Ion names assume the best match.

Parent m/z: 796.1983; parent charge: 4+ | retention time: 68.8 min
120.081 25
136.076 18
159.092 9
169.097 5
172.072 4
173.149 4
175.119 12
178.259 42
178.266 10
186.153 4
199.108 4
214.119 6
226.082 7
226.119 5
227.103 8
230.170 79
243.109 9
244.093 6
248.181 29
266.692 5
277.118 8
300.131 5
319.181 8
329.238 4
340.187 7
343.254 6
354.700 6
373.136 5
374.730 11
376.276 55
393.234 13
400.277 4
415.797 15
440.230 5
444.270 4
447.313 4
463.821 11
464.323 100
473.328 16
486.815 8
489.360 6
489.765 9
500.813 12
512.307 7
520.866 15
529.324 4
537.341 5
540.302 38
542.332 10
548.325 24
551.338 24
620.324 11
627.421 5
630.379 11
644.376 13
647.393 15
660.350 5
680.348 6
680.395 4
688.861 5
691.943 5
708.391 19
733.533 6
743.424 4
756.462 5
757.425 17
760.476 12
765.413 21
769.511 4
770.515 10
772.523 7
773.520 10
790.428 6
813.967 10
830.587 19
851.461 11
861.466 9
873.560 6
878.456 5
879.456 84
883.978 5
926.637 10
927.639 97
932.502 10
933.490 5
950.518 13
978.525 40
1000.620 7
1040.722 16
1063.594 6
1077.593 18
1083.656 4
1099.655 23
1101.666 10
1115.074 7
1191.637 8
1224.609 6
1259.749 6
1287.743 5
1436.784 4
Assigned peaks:
376.276  y1
733.533  y2
830.587  y3
415.797  y3(2+)
927.639  y4
464.323  y4(2+)
1040.722  y5
520.866  y5(2+)
627.421  y7(2+)
691.943  y8(2+)
756.462  y9(2+)
393.234  b1
540.302  b2
708.391  b4
765.413  b5
879.456  b6
978.525  b7
1077.593  b8
1191.637  b9
512.307  a2
680.395  a4
851.461  a6
169.097  int. PA
172.072  int. GN
214.119  int. NV
226.082  int. EN-H2O
226.119  int. PAG
243.109  int. NQ
244.093  int. EN
277.118  int. FE
300.131  int. NQG
373.136  int. EEN
120.081  F immonium
136.076  Y immonium
230.170  whole tag
Top hit: [TMT6plex]-YFPAGNVVNQGFFEENVLPPK[TMT6plex]K[TMT6plex] 99%
Mods: a TMT 6/10/11-plex tag on the N-terminus, a TMT 6/10/11-plex tag on K21 and a TMT 6/10/11-plex tag on K22
Molecular formula: C142[13C]12H232N31[15N]3O38
Error: +1.9 ppm
Share of listed intensity explained: 56%
Bond coverage: 16 of 21

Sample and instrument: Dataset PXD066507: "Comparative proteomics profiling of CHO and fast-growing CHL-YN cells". The sample material stems from Cricetulus griseus. The sample: tmt channels: CHO-K1-IgG cells, CHL-YN-IgG cells, lung tissue (triplicates); fraction: 12. For digestion, trypsin was used. Recorded with HCD fragmentation (instrument: Orbitrap Fusion Lumos).